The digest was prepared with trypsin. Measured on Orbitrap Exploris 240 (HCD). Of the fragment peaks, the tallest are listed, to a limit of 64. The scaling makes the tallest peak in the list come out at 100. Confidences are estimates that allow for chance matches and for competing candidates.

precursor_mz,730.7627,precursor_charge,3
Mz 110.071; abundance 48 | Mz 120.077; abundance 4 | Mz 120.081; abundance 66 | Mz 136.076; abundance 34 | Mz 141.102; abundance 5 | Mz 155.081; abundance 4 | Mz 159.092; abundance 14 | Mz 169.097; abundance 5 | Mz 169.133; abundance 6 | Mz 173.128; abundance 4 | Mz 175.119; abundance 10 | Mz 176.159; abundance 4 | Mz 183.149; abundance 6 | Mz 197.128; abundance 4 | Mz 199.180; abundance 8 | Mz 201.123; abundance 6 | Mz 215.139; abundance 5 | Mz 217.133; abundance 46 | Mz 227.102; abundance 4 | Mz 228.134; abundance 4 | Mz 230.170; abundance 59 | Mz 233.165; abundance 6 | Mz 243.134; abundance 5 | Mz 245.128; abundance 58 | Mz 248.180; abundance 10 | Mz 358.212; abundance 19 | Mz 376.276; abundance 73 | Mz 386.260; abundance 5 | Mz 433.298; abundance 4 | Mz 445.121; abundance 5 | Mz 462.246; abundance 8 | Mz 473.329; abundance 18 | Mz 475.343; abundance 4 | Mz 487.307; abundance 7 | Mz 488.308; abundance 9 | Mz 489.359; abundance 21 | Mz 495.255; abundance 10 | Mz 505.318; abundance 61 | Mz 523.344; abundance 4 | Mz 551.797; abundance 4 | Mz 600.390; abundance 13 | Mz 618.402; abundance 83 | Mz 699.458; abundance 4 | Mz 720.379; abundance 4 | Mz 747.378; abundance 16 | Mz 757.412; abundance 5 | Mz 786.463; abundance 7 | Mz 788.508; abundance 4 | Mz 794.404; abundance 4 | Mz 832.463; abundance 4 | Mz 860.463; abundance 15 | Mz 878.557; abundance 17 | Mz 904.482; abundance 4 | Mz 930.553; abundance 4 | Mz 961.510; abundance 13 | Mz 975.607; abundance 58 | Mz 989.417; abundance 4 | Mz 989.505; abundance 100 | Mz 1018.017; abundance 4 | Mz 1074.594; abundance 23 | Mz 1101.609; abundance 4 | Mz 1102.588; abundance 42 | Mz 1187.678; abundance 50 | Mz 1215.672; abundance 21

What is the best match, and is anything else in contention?
1. FSARPSTIELIPFIIEK[+229.1629]	very high, 99%

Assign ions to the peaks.
120.081 F immonium, 197.128 TI-H2O internal, 215.139 TI internal, 217.133 PF-CO internal, 230.170 whole tag, 243.134 IE internal, 245.128 PF internal, 358.212 IPF internal, 376.276 y1, 462.246 b4, 487.307 y2-H2O, 488.308 y6²⁺, 495.255 b9²⁺, 505.318 y2, 551.797 b10²⁺, 600.390 y3-H2O, 618.402 y3, 747.378 b7, 832.463 a8, 860.463 b8, 878.557 y5, 961.510 a9, 975.607 y6, 989.505 b9, 1074.594 a10, 1102.588 b10, 1187.678 a11, 1215.672 b11

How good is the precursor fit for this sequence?
Referenced to the computed m/z of 730.7627, the error is 0.0 ppm.